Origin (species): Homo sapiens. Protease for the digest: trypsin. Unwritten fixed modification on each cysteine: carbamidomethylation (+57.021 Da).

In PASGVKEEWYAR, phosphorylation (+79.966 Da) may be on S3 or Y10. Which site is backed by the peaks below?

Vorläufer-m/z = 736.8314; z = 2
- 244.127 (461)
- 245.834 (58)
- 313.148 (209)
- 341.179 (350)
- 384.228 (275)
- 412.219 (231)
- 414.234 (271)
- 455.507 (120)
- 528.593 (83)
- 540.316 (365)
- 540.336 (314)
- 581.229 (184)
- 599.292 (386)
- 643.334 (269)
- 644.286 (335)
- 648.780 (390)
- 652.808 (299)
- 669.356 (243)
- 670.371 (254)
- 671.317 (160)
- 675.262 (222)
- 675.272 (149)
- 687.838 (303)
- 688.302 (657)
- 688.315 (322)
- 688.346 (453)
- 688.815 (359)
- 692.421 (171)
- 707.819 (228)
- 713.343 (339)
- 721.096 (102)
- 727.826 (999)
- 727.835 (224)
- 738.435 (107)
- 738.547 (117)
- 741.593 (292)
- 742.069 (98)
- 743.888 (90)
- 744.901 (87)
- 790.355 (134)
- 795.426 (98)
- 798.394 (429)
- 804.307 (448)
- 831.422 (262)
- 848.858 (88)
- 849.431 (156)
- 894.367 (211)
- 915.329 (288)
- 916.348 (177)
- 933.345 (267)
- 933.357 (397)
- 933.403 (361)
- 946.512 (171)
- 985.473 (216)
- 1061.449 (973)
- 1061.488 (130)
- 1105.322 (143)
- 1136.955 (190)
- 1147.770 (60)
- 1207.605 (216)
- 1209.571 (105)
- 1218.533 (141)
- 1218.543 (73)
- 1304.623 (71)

The modified residue is Y10: PASGVKEEWY[Phospho]AR. Putting the modification on Y10 matches b8 at 798.394, y5 at 804.307 and y7 at 1061.449; putting it on S3 does not.

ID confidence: 0.99
Explained peaks: 727.826 -> precursor-H2O++; 1061.449 -> y7; 688.302 -> y11++; 244.127 -> internal SGV; 688.346 -> precursor-H3PO4++ isotope; 804.307 -> y5; 798.394 -> b8; 540.316 -> b6; 644.286 -> y10-NH3++; 687.838 -> precursor-H3PO4++; 915.329 -> y6-H2O; 414.234 -> internal GVKE; 933.345 -> y6; 669.356 -> b7; 412.219 -> b5; 675.262 -> y4; 313.148 -> b4